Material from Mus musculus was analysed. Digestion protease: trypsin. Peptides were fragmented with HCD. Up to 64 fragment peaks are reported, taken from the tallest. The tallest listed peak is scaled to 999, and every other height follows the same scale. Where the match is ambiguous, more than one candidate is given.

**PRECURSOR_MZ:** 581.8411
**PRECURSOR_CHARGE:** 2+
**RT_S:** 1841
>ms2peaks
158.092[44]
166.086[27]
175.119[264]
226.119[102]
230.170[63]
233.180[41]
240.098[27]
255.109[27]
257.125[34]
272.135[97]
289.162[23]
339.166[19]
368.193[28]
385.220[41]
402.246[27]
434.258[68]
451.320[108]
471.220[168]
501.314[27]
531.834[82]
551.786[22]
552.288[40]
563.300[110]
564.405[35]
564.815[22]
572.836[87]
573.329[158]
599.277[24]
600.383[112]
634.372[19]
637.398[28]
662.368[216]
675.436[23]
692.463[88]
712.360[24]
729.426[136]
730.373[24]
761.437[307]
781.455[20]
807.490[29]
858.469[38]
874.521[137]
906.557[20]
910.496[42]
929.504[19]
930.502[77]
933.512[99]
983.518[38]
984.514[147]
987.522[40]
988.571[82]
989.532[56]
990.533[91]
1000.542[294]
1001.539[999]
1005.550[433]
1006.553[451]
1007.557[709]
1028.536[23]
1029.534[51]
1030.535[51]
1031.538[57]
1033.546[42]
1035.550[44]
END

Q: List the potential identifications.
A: (+304.21)-EEVVLNR 0.99

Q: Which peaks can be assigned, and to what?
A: 761.437 is b4; 175.119 is y1; 662.368 is b3; 573.329 is parent-NH3²⁺; 874.521 is b5; 729.426 is y6; 600.383 is y5; 563.300 is b2; 272.135 is y2-NH3; 572.836 is parent-H2O²⁺; 988.571 is b6; 434.258 is b1; 158.092 is y1-NH3; 385.220 is y3-NH3; 501.314 is y4; 402.246 is y3; 289.162 is y2; 634.372 is a3

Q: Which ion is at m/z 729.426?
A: The signal at m/z 729.426 is annotated y6: the last 6 residues (EVVLNR), charge 1+.

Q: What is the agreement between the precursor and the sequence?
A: A theoretical m/z of 581.8412 puts the error at -0.2 ppm.